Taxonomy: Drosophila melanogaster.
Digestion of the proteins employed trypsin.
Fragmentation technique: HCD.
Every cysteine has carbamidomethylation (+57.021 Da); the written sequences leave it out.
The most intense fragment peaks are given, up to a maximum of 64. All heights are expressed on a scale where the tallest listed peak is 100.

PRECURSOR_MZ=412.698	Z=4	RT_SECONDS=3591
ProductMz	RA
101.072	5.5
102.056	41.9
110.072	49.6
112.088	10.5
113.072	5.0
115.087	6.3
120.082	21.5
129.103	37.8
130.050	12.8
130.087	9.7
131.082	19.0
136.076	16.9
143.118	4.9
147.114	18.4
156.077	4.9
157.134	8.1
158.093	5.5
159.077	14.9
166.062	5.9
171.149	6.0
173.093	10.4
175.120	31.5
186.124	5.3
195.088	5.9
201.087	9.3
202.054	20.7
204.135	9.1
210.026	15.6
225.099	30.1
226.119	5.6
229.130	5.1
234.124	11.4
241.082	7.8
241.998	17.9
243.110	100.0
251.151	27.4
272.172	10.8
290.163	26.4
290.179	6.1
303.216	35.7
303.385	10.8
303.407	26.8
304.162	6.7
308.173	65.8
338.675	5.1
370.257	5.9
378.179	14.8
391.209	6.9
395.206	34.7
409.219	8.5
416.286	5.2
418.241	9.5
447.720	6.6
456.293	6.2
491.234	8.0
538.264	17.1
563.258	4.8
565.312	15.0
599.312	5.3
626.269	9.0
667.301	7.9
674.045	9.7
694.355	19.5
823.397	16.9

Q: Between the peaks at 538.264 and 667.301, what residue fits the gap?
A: The match is glutamate (E): gap 129.037, residue mass 129.043.

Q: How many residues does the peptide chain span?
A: 14 amino acid residues.

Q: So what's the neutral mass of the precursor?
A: In daltons, 1646.763, from (m/z − 1.00728) × 4.

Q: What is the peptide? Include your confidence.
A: LHGTEESAEEFDKR (99%)

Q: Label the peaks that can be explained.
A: {"imm. E": 102.056, "imm. H": 110.072, "imm. R-NH3": 112.088, "imm. F": 120.082, "y1-NH3": 158.093, "y1": 175.120, "b2": 251.151, "b3-H2O": 290.163, "y2": 303.216, "b3": 308.173, "y5-H2O²⁺": 338.675, "b4-H2O": 391.209, "b4": 409.219, "y3": 418.241, "y7²⁺": 447.720, "y8²⁺": 491.234, "b5": 538.264, "y4": 565.312, "b6": 667.301, "y5": 694.355, "y6": 823.397}

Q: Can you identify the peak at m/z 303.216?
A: For m/z 303.216, the assignment is y2: the last 2 residues (KR), charge 1+.